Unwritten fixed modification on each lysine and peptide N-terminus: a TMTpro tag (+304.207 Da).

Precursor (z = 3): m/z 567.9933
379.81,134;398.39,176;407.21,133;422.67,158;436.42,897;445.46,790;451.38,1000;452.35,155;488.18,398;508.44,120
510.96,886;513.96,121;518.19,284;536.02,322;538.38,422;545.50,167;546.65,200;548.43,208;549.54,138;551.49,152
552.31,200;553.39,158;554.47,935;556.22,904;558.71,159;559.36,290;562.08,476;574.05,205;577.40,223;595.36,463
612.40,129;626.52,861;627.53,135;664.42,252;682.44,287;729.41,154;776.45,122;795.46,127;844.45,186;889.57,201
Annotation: 451.38 y1 +K, 538.38 y2 +S, 595.36 y3 +G, 682.44 y4 +S, 407.21 y5++ +M, 776.45 b5, 889.57 b6 +I, 445.46 b6++, 510.96 b7++ +M, 554.47 b8++ +S, 626.52 b10++ +GS, 577.40 y3-H2O, 664.42 y4-H2O, 379.81 b5-H2O++, 436.42 b6-H2O++, 545.50 b8-H2O++, 574.05 b9-H2O++, 562.08 parent-H2O+++, 452.35 y1 13C
Likeliest peptide: EAVATIMSGSK - 0.99
Modifications: only the fixed ones
Precursor mass error: -2.8 ppm
Share of listed intensity explained: 65%
Bonds covered: 6 of 10
From protein: Protein regulator of cytokinesis 1 (PRC1, O43663)
Precursor neutral mass: 1700.958 Da
Residues the ladder does not order: E1-T5

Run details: Species sampled: Homo sapiens. Sample details: strain: HEK293T; material: cultured cells; extract: AHA-labelled newly synthesized proteins, streptavidin enrichment. Peptides were generated by digestion with trypsin. Spectra were acquired by CID fragmentation; the instrument was Orbitrap Fusion Lumos. Low-resolution MS/MS; allow 0.5 m/z on fragment masses.